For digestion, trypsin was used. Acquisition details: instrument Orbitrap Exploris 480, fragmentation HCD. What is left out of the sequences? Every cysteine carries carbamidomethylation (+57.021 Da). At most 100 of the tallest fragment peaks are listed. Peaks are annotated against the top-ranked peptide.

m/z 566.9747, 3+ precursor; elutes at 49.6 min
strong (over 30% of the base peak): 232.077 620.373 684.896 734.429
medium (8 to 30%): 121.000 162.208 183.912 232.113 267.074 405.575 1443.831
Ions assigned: y10^2 = 620.373; y11^2 = 684.896; y12^2 = 734.429; b2 = 232.077
Top candidate: ACVEPVRLQAWLTR
Estimated confidence: tentative, 60%
Measured neutral mass: 1697.902 Da